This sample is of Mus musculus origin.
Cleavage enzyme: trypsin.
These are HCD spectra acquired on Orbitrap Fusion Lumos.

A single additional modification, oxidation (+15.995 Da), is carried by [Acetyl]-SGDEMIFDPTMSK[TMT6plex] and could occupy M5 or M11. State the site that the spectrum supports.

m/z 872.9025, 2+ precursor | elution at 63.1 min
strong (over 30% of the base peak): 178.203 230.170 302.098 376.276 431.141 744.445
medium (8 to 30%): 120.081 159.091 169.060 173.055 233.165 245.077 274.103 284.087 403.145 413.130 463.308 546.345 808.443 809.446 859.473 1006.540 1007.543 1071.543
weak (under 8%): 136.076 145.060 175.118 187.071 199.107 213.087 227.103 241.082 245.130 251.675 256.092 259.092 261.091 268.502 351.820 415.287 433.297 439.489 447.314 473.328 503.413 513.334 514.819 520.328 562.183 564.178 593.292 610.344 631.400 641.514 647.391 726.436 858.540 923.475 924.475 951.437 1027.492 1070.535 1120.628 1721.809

M11 carries the modification: [Acetyl]-SGDEMIFDPTM[Oxidation]SK[TMT6plex]. When tested against y3 at 610.344, y5 at 808.443 and y7 at 1070.535, the placement at M11 holds and the placement at M5 does not.

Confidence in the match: 0.99
Annotation: [(120.081, "immonium F"), (145.060, "internal GD-CO"), (169.060, "b2-H2O"), (173.055, "internal GD"), (187.071, "b2"), (199.107, "internal PT"), (213.087, "internal DP"), (230.170, "intact tag"), (245.077, "internal DE"), (245.130, "internal MI"), (261.091, "internal EM"), (274.103, "a3"), (284.087, "b3-H2O"), (302.098, "b3"), (376.276, "y1"), (403.145, "a4"), (413.130, "b4-H2O"), (431.141, "b4"), (463.308, "y2"), (546.345, "y3-CH4SO"), (562.183, "b5"), (610.344, "y3"), (647.391, "y4-CH4SO"), (744.445, "y5-CH4SO"), (808.443, "y5"), (809.446, "y5 isotope"), (859.473, "y6-CH4SO"), (923.475, "y6"), (1006.540, "y7-CH4SO"), (1007.543, "y7-CH4SO isotope"), (1070.535, "y7")]